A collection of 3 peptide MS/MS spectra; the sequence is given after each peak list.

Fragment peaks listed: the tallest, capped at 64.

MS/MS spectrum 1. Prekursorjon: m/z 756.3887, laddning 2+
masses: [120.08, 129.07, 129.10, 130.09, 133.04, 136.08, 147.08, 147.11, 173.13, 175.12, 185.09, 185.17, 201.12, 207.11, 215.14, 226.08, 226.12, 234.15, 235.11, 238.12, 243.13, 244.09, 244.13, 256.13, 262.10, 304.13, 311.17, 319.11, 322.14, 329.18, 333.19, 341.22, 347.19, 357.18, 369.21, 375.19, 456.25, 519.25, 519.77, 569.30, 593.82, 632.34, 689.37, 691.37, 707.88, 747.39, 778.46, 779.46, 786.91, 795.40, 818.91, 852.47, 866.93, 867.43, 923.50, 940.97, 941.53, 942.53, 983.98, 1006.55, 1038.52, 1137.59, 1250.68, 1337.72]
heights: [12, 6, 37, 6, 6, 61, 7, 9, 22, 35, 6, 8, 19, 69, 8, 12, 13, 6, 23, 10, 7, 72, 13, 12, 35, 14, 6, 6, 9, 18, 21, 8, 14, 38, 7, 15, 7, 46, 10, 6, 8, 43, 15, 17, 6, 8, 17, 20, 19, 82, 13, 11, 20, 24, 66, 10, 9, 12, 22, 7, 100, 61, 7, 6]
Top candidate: SSSIVDKYIGESAR, probability 99%
Residues whose order the peaks leave open: G10-E11, S12-A13
Matched peaks:
1038.52 y9
795.40 y7
244.09 b3-H2O
923.50 y8
1137.59 y10
136.08 Imm-Y
519.25 y5
632.34 y6
357.18 b4-H2O
262.10 b3
175.12 y1
173.13 int(SI-CO)
333.19 y3
201.12 int(SI)
375.19 b4
347.19 a4
244.13 int(DK)
519.77 y9++
747.39 p-H2O++
147.08 a2
1250.68 y11
456.25 b5-H2O
569.30 y10++

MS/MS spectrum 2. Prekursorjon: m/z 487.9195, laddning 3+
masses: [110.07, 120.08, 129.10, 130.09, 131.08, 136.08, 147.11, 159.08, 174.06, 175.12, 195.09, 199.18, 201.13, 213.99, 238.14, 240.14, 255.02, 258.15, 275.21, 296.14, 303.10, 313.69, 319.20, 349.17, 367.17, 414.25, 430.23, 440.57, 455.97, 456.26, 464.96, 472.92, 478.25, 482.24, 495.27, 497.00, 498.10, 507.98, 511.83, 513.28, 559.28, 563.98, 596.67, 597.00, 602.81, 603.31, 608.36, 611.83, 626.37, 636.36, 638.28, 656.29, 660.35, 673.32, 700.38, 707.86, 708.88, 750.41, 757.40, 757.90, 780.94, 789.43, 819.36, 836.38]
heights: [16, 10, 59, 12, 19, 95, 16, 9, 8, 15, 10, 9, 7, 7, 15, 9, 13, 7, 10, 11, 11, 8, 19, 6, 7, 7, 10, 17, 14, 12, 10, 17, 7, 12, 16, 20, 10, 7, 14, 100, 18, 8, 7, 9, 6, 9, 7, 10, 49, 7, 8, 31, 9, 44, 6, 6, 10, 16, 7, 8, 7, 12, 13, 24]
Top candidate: KETAENYLGHTAK, probability 99%
Residues whose order the peaks leave open: K1-E2, T3-A4, T11-A12
Matched peaks:
513.28 y5
136.08 Imm-Y
129.10 y1-H2O
626.37 y6
673.32 b6
656.29 b6-NH3
836.38 b7
319.20 y3
559.28 b5
110.07 Imm-H
147.11 y1
495.27 y5-H2O
819.36 b7-NH3
130.09 y1-NH3
789.43 y7
456.26 y4
482.24 p-NH3+++
296.14 int(GHT)
430.23 b4
195.09 int(GH)
240.14 b2-H2O
313.69 y6++
258.15 b2
201.13 y2-NH3
608.36 y6-H2O
367.17 int(GHTA)
602.81 y11++

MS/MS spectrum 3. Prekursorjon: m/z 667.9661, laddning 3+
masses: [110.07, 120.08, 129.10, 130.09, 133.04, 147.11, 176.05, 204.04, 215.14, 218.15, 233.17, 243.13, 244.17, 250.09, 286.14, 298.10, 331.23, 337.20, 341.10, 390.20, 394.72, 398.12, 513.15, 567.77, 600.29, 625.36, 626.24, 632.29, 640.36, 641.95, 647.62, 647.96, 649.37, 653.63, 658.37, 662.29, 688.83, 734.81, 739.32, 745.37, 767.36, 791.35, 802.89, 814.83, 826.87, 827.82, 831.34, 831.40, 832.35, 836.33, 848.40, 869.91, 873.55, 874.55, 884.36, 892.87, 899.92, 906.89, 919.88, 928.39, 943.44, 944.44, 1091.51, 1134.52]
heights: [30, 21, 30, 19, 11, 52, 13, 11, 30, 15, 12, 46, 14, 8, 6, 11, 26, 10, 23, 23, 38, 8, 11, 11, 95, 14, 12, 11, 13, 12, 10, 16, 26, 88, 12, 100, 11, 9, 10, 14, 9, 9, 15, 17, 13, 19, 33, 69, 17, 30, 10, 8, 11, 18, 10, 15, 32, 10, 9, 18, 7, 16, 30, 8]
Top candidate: [+43.0058]-C[+57.0215]HGDLLEC[+57.0215]ADDRADLAK, probability 99%
Residues whose order the peaks leave open: C8-D10, R12-D14
Matched peaks:
662.29 p-NH3+++
600.29 y16+++
147.11 y1
243.13 int(LE)
394.72 y7++
899.92 y16++
836.33 b14++
129.10 y1-H2O
215.14 int(LE-CO)
110.07 Imm-H
331.23 y3
341.10 b2
130.09 y1-NH3
827.82 b14-NH3++
928.39 b16++
802.89 y14++
892.87 b15++
218.15 y2
745.37 y13++
176.05 a1
626.24 b5
513.15 b4
567.77 y10++
688.83 y12++
133.04 Imm-C(cam)
204.04 b1
632.29 y11++
884.36 b15-NH3++
739.32 b6
337.20 y6++
919.88 b16-NH3++
1134.52 y10
398.12 b3
286.14 int(GDL)

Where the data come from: Organism of origin: Homo sapiens. Which fragmentation method? HCD.